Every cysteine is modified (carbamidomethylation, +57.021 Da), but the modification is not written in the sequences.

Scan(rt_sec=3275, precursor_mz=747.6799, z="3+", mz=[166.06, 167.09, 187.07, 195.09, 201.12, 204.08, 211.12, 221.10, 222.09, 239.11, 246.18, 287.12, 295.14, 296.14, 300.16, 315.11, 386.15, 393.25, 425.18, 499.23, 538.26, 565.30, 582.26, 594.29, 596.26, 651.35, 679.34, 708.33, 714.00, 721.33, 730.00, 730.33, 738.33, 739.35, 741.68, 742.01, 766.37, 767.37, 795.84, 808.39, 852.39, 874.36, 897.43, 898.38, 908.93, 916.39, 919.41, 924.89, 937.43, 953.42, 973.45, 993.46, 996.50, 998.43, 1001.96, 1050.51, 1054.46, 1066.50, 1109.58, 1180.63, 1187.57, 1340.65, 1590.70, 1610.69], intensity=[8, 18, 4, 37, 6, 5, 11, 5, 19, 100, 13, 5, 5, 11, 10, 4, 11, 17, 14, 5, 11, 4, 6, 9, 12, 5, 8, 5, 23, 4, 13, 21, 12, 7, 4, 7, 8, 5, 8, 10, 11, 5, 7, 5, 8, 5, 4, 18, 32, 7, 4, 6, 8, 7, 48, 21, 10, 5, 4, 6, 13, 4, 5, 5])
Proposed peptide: THGEILDCQHIEENGDFVK
Assignment confidence: 99%
Elemental formula: C95H145N27O34S | Theoretical neutral mass: 2240.0168 Da | Matched intensity: 76% | Backbone bonds with an ion: 15 of 18 | Order taken from the database: C8-Q9, G15-D16, V18-K19
Peak labels:
internal HG-CO	167.09
internal GE	187.07
internal HG	195.09
a(2)	211.12
b(2)-H2O	221.10
b(2)	239.11
y(2)	246.18
b(3)	296.14
internal GEI	300.16
y(3)	393.25
b(4)	425.18
b(5)	538.26
y(5)	565.30
y(10)++	594.29
b(10)++	596.26
b(6)	651.35
y(6)	679.34
b(12)-H2O++	708.33
y(18)+++	714.00
y(12)++	738.33
p-H2O+++	741.68
p-NH3+++	742.01
b(7)	766.37
y(13)++	795.84
y(7)	808.39
y(14)++	852.39
y(15)++	908.93
b(16)-NH3++	916.39
y(8)-H2O	919.41
b(16)++	924.89
y(8)	937.43
y(16)++	973.45
y(17)-NH3++	993.46
b(17)++	998.43
y(17)++	1001.96
y(9)	1050.51
b(9)	1054.46
y(10)	1187.57
y(13)	1590.70

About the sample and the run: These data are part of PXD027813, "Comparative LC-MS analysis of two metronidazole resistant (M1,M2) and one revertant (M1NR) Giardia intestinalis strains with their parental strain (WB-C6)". In terms of species, the sample is from Giardia lamblia ATCC 50803. Proteomic comparison of two UV-mutagenesis-derived, in vitro selected metronidazole-resistant Giardia intestinalis lines (M1, M2) and a spontaneous sensitive revertant (M1NR) with their parental line WB-C6, to find changes underlying metronidazole resistance. Four replicates per line were grown without metronidazole; M1 was also grown with 20 µM metronidazole. The sample: material: trophozoite cells; medium: TYI-S-33; strain: WB-C6; genotype: parental, metronidazole sensitive. Proteolysis: trypsin. MS instrument: Q Exactive Plus | fragmentation: HCD.